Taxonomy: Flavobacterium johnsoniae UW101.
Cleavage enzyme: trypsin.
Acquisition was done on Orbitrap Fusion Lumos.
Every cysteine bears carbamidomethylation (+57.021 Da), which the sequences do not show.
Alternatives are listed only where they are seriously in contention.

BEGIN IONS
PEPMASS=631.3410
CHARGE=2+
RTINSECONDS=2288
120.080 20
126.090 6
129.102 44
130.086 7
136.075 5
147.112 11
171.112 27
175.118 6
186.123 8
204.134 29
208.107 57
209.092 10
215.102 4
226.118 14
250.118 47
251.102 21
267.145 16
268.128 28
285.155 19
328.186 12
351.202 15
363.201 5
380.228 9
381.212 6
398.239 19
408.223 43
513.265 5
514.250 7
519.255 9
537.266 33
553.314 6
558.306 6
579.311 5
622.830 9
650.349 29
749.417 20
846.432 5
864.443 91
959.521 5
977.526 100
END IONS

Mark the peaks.
immonium F: 120.080
y1-H2O: 129.102
y1-NH3: 130.086
y1: 147.112
y2-H2O: 186.123
y2: 204.134
int(DV): 215.102
b2-H2O: 267.145
b2-NH3: 268.128
b2: 285.155
int(IDV): 328.186
y3: 351.202
b3-H2O: 380.228
b3-NH3: 381.212
b3: 398.239
y4: 408.223
b4: 513.265
y5-H2O: 519.255
y5: 537.266
y10 2+: 553.314
precursor-NH3 2+: 622.830
y6: 650.349
y7: 749.417
y8-H2O: 846.432
y8: 864.443
y9-H2O: 959.521
y9: 977.526

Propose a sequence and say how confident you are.
[Acetyl]-NKIDVIEGFGK - very likely

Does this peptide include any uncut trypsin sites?
The enzyme failed to cut after K2, giving a count of 1.